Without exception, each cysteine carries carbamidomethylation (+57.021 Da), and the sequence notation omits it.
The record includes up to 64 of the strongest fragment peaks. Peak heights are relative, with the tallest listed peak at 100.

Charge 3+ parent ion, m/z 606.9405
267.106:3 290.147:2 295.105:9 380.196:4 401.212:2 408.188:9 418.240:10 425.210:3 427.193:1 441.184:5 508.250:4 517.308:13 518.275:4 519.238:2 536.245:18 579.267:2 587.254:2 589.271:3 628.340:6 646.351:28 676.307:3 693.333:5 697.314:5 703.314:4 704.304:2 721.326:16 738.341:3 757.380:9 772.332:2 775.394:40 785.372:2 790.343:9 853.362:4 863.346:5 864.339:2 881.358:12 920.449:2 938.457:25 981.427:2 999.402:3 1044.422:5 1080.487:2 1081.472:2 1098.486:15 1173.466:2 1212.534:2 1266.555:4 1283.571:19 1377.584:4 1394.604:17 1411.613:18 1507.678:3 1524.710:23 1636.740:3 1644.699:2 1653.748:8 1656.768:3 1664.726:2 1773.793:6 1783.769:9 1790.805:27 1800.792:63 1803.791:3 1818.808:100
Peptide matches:
1) [+27.9949]-HELQANCYEEVKDR [85%]
2) none of these [15%]
Chemical formula: C75H115N23O28S
Monoisotopic mass: 1817.8003 Da
Share of listed intensity explained: 75%
Peak assignments:
- a(2)+, 267.106
- y(2)+, 290.147
- b(2)+, 295.105
- a(3)+, 380.196
- y(3)-NH3+, 401.212
- b(3)+, 408.188
- y(3)+, 418.240
- b(7)++, 441.184
- a(4)+, 508.250
- y(4)+, 517.308
- b(4)+, 536.245
- b(5)-H2O+, 589.271
- y(5)-H2O+, 628.340
- y(5)+, 646.351
- a(6)+, 693.333
- y(11)-H2O++, 697.314
- b(6)-H2O+, 703.314
- b(6)-NH3+, 704.304
- b(6)+, 721.326
- y(6)-H2O+, 757.380
- y(6)+, 775.394
- a(7)+, 853.362
- b(7)-H2O+, 863.346
- b(7)-NH3+, 864.339
- b(7)+, 881.358
- y(7)-H2O+, 920.449
- y(7)+, 938.457
- b(8)+, 1044.422
- y(8)-H2O+, 1080.487
- y(8)-NH3+, 1081.472
- y(8)+, 1098.486
- b(9)+, 1173.466
- y(9)+, 1212.534
- y(10)-NH3+, 1266.555
- y(10)+, 1283.571
- y(11)-NH3+, 1394.604
- y(11)+, 1411.613
- y(12)-NH3+, 1507.678
- y(12)+, 1524.710
- y(13)-NH3+, 1636.740
- b(13)+, 1644.699
- y(13)+, 1653.748
- parent+, 1818.808

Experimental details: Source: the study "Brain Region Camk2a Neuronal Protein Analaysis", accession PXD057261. Sample from Mus musculus. Experimental condition: extract: BONCAT-labelled protein enrichment (DBCO beads). Digestion was done with trypsin. Instrument | timsTOF Pro.